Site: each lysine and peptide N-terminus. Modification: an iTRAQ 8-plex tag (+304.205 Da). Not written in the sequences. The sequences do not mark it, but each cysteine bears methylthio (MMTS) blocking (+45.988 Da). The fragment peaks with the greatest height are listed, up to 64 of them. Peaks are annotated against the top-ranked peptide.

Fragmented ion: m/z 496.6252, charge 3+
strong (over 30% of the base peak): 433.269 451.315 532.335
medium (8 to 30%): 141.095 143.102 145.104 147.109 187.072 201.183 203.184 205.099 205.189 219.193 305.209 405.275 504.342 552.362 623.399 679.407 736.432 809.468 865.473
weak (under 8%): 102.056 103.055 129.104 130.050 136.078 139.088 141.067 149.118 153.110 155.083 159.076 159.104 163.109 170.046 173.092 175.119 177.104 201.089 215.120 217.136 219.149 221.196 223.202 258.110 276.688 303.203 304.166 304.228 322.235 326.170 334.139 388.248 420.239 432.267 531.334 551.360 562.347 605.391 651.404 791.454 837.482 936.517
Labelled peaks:
- y1, 451.32
- y2, 552.36
- y2²⁺, 276.69
- y3, 623.40
- y5, 809.47
- b1, 433.27
- b2, 532.34
- b3, 679.41
- b4, 736.43
- b5, 865.47
- b6, 936.52
- y3-H2O, 605.39
- y3-H2O²⁺, 303.20
- y5-H2O, 791.45
- a1, 405.28
- a2, 504.34
- a3, 651.40
- a5, 837.48
- internal AT-H2O, 155.08
- internal GE-CO, 159.08
- internal AT, 173.09
- internal FG-CO, 177.10
- internal GE, 187.07
- internal EA, 201.09
- internal FG, 205.10
- internal GEA, 258.11
- internal VFG, 304.17
- internal FGE, 334.14
- immonium E, 102.06
Top hit: QVFGEATK [99%]
Calculated mass: 1486.8605 Da
Precursor mass error: -4.5 ppm
Explained intensity: 67%
Cleavages seen: 7 of 7
Taxon: Homo sapiens

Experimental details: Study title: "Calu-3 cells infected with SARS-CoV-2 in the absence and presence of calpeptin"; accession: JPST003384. Species sampled: Homo sapiens. Recorded for this sample: strain: Calu-3; material: cells. Proteins were digested with trypsin. Recorded on TripleTOF 5600.